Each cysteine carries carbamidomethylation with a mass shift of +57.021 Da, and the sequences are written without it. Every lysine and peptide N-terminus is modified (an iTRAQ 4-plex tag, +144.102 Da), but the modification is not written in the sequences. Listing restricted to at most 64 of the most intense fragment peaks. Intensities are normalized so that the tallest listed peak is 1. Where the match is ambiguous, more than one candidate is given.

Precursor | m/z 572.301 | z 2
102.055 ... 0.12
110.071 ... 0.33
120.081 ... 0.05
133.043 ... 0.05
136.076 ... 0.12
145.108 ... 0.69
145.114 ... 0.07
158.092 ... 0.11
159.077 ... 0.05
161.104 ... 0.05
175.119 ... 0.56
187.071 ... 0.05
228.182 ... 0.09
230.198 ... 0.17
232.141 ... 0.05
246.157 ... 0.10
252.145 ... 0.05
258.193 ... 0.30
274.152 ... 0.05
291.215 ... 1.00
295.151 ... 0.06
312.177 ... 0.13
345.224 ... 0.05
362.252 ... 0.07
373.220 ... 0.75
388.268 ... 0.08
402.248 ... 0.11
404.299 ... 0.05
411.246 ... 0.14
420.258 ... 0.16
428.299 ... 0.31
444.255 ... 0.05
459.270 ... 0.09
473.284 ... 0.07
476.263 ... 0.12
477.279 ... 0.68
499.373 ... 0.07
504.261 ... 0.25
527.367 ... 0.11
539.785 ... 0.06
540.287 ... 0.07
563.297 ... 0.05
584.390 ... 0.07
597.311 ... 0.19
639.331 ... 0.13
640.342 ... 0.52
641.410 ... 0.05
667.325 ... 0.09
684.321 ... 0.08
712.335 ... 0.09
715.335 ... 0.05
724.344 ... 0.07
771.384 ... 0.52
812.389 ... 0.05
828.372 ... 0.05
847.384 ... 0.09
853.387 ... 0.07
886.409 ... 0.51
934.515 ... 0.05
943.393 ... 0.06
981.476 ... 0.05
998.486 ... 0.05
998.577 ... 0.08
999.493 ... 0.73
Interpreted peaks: 291.215 is y_1, 373.220 is b_2, 145.108 is intact tag, 477.279 is y_3, 640.342 is y_4, 771.384 is y_5, 886.409 is y_6, 258.193 is b_1, 504.261 is b_3, 230.198 is a_1, 420.258 is y_2, 639.331 is a_4, 476.263 is a_3, 102.055 is immonium E, 136.076 is immonium Y, 402.248 is y_2-H2O, 459.270 is y_3-H2O, 667.325 is b_4, 853.387 is b_6, 724.344 is b_5, 187.071 is internal GE, 563.297 is precursor-H2O 2+, 159.077 is internal GE-CO, 345.224 is a_2
What it could be:
- LDMYGEK	high, 99%
PTMs: only the fixed ones
Elemental formula: C45[13C]6H82N10[15N]2O15S
Matched intensity: 59%
Order not shown by the fragments: none

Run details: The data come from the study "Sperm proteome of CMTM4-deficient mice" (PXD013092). The sample derives from Mus musculus. Experimental condition: material: sperm; itraq mix: Cmtm4 knockout and wild type. Digestion: trypsin. The data come from Q Exactive.